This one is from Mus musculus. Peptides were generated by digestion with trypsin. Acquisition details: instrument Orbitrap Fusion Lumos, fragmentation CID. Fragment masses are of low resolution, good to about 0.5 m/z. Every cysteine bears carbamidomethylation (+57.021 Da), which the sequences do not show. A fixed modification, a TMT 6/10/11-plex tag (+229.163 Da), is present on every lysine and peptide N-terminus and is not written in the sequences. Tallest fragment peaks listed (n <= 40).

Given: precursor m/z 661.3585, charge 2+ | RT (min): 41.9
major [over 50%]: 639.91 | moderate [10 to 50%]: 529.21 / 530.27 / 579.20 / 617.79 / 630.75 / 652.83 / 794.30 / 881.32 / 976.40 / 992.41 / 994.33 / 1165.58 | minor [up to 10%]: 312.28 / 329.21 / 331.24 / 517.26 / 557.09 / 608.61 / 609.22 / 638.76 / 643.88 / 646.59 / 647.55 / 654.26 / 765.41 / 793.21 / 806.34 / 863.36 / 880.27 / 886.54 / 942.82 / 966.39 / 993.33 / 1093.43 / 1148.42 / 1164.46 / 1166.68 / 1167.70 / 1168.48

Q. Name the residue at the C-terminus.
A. R, arginine.

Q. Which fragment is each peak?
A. 329.21 = y3 | 529.21 = y5 | 331.24 = b1 | 517.26 = b2 | 793.21 = b4 | 880.27 = b5

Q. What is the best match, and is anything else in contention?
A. TWFESIPGR
Conf.: very strong

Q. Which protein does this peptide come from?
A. Mitochondrial ribonuclease P catalytic subunit (Prorp, Q8JZY4), residues 322 to 330.

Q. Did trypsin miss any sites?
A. No missed sites.

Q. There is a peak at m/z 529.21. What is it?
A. Peak m/z 529.21 -> y5: the last 5 residues (SIPGR), charge 1+.